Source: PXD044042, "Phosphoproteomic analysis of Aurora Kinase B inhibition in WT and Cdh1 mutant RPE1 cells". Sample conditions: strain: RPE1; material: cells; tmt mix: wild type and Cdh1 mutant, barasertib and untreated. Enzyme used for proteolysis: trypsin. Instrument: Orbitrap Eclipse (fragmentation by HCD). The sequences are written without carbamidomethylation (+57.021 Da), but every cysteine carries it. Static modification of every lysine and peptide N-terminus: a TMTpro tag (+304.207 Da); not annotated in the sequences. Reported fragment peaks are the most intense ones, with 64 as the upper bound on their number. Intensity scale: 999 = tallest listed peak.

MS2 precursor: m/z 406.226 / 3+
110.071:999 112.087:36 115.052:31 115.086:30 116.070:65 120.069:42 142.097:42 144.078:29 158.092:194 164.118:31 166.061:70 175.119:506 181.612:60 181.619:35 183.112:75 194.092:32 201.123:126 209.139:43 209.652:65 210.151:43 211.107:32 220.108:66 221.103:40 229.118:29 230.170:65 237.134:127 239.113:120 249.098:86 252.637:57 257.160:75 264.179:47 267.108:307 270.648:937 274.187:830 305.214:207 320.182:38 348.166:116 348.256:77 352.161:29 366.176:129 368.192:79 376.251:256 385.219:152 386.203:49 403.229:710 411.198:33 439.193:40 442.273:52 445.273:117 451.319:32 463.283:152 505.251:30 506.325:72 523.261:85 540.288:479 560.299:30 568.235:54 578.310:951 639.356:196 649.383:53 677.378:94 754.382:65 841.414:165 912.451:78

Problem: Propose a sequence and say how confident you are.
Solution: ASDVHEVR
Certainty: secure, 99%

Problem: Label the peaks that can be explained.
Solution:
175.12,y1
274.19,y2
403.23,y3
540.29,y4
270.65,y4(2+)
639.36,y5
320.18,y5(2+)
754.38,y6
841.41,y7
376.25,b1
463.28,b2
578.31,b3
677.38,b4
158.09,y1-NH3
257.16,y2-NH3
385.22,y3-H2O
386.20,y3-NH3
523.26,y4-NH3
445.27,b2-H2O
560.30,b3-H2O
348.26,a1
649.38,a4
201.12,internal-EV-CO
209.14,internal-VH-CO
211.11,internal-EV-H2O
229.12,internal-EV
237.13,internal-VH
239.11,internal-HE-CO
249.10,internal-HE-H2O
267.11,internal-HE
348.17,internal-VHE-H2O
352.16,internal-DVH
366.18,internal-VHE
439.19,internal-SDVH
110.07,imm. H
112.09,imm. R-NH3
305.21,whole tag

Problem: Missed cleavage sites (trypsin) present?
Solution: No, none.

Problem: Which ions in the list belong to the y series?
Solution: y1, y2, y3, y4, y5, y6 and y7.